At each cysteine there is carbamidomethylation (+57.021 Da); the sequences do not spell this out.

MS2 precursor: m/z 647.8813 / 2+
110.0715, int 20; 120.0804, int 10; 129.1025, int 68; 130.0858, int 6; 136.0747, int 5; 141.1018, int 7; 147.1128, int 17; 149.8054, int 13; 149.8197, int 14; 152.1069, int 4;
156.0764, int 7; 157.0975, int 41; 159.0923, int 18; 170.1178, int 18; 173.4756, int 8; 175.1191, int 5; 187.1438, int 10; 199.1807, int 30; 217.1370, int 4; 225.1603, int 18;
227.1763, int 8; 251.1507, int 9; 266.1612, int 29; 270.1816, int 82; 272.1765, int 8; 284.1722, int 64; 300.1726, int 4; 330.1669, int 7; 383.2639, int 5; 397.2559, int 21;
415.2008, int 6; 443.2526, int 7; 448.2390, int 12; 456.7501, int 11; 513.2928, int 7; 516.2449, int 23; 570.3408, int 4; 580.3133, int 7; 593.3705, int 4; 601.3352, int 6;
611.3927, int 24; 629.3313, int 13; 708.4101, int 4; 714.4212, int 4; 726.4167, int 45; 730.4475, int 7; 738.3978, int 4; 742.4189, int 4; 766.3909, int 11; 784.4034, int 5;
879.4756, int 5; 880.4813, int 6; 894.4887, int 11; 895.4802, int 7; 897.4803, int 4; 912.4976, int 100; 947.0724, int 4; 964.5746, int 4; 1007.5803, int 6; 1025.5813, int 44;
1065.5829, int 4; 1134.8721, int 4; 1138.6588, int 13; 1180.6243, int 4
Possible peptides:
1) GVLLWDK[+86.0368]IHK - very likely
Calculated mass: 1293.7445 Da; Error: +2.7 ppm; Backbone bonds with an ion: 8 of 9; Observed mass: 1293.748 Da; Residues the ladder does not order: G1-V2
What each peak is: 147.1128 is y1; 284.1722 is y2; 397.2559 is y3; 611.3927 is y4; 726.4167 is y5; 912.4976 is y6; 456.7501 is y6²⁺; 1025.5813 is y7; 513.2928 is y7²⁺; 1138.6588 is y8; 157.0975 is b2; 270.1816 is b3; 383.2639 is b4; 130.0858 is y1-NH3; 266.1612 is y2-H2O; 708.4101 is y5-H2O; 894.4887 is y6-H2O; 448.2390 is y6-NH3²⁺; 1007.5803 is y7-H2O; 129.1025 is a2; 199.1807 is int LL-CO; 227.1763 is int LL; 251.1507 is int IH; 272.1765 is int LW-CO; 300.1726 is int LW; 330.1669 is int DK[+86.0368]; 415.2008 is int LWD; 443.2526 is int DK[+86.0368]I; 516.2449 is int WDK[+86.0368]; 580.3133 is int DK[+86.0368]IH; 629.3313 is int LWDK[+86.0368]; 110.0715 is immonium H; 159.0923 is immonium W

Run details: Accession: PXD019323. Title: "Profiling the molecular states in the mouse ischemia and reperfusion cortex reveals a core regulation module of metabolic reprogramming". Origin (species): Mus musculus. The study examines how lactate accumulating during the ischemia stage of ischemic stroke affects brain injury through protein lysine lactylation. Label-free proteome and lactylproteome profiling compared mouse ischemic cortex from sham mice, mice after 6 h ischemia, and mice after 1.5 h ischemia plus 24 h reperfusion, with three replicates per group. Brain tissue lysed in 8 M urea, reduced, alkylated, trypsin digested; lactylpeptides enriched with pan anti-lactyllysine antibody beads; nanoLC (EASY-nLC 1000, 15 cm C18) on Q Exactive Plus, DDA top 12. enzyme=trypsin. The measurements used Q Exactive Plus as the mass spectrometer and HCD for fragmentation.